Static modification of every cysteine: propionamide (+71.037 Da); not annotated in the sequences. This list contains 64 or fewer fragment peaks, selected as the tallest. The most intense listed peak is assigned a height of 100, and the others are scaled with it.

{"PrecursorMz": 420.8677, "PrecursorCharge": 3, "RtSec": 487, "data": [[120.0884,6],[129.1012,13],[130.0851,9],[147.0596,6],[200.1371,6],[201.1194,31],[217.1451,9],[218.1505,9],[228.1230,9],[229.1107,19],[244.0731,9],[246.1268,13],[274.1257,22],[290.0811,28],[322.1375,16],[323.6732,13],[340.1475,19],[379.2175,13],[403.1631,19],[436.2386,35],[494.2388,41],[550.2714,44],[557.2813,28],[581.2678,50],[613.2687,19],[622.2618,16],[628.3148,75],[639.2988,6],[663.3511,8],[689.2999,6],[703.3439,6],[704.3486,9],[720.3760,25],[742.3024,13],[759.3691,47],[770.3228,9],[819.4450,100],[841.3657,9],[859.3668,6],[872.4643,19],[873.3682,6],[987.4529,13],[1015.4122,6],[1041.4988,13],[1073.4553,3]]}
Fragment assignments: 218.1505: y2, 557.2813: y5, 628.3148: y6, 759.3691: y7, 872.4643: y8, 494.2388: y9(2+), 581.2678: y10(2+), 274.1257: b2, 841.3657: b7, 129.1012: y1-18, 130.0851: y1-17, 201.1194: y2-17, 246.1268: a2, 290.0811: int. CD, 340.1475: int. MAH, 403.1631: int. CDL
Leading candidate: VCDLMAHMAAK
Reliability: high
Lower-ranked matches: none
Modified residues: only the fixed ones
Elemental formula: C52H89N15O15S3
Calculated monoisotopic mass: 1259.5825 Da
Share of listed intensity explained: 49%
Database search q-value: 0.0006

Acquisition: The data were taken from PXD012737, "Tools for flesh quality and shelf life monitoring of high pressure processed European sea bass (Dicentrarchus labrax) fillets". The biological source of the sample is Dicentrarchus labrax. Myofibrillar (Tris/DTT/SDS) or sarcoplasmic (Tris) muscle extracts, acrylamide alkylation, short-GeLC in-gel trypsin digestion, C18 cleanup; nanoLC ChromXP C18 45 min gradient, TripleTOF 5600, IDA library of pooled mixture then SWATH per pool. Recorded for this sample: run type: pooled QC. Digestion of the proteins employed trypsin. Data were collected on TripleTOF 5600.